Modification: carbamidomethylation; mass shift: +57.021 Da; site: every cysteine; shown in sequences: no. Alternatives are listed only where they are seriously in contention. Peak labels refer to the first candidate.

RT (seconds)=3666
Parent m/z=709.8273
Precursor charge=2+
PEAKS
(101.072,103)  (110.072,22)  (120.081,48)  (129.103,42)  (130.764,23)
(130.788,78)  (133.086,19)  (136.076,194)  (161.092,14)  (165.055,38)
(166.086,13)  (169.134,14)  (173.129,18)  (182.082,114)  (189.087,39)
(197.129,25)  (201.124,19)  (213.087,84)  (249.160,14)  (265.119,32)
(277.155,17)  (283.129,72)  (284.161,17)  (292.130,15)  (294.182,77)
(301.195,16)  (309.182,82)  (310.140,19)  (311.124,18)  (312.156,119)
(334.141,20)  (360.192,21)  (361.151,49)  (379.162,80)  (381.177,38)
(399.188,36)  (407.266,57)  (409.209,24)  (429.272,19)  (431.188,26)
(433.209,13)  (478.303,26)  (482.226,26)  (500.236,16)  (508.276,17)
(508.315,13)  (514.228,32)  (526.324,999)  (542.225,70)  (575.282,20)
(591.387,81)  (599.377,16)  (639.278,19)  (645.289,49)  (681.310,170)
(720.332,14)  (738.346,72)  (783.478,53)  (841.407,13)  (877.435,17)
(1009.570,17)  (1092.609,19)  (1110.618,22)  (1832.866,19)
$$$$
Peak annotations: 182.082 [y1], 283.129 [y2], 681.310 [y6], 877.435 [y8], 379.162 [b3], 542.225 [b4], 639.278 [b5], 738.346 [b6], 265.119 [y2-H2O], 361.151 [b3-H2O], 720.332 [b6-H2O], 514.228 [a4], 294.182 [internal PVP], 312.156 [internal VPD], 360.192 [internal YPV], 399.188 [internal PDVS], 409.209 [internal PVPD], 500.236 [internal PDVST], 508.276 [internal PVPDV], 101.072 [imm Q], 136.076 [imm Y]
Possible identities:
1. YSQYPVPDVSTY	99%
Modified residues: none
Theoretical neutral mass: 1417.6402 Da
Precursor error: -0.1 ppm
Cleavages seen: 6 of 11
Neutral mass: 1417.640 Da
Stretches of unproven order: Y1-Q3, P7-S10

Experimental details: Sample from Homo sapiens. Sample preparation did not include digestion with a protease. The instrument was Q Exactive HF.